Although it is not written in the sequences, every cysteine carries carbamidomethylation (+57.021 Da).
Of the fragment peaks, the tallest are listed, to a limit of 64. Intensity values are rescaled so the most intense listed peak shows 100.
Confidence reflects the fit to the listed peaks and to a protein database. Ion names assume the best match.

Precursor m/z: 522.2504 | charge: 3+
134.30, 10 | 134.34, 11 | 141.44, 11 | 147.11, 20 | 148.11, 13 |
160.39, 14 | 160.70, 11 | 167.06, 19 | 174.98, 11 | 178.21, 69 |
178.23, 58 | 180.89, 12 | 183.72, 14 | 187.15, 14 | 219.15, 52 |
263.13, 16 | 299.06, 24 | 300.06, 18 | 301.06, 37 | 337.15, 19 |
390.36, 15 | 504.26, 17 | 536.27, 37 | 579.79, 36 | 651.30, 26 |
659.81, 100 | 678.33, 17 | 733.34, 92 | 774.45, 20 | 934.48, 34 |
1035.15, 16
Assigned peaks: 659.81 y10++ | 733.34 y11++ | 219.15 a2 | 536.27 y8++ | 579.79 y9++ | 934.48 y7 | 651.30 y10-NH3++ | 147.11 y1 | 774.45 y6
Candidates, best first:
* VFCSHCGNK(+114.04)TLK [55%]
* VFCSHCGNKTLK(+114.04) [40%]
Positional isomers that this scan does not fully resolve.
Protein's organism: Homo sapiens

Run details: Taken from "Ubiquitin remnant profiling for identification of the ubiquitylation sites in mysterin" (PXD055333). Sample: Homo sapiens. Sample conditions: strain: HEK293T; material: cells; genotype: mysterin ATPase mutant (K2426A/K2775A) overexpression; extract: K-ε-GG ubiquitin remnant peptide enrichment. Enzymatic digestion was performed using trypsin. Which instrument and fragmentation? Orbitrap Fusion Lumos and HCD.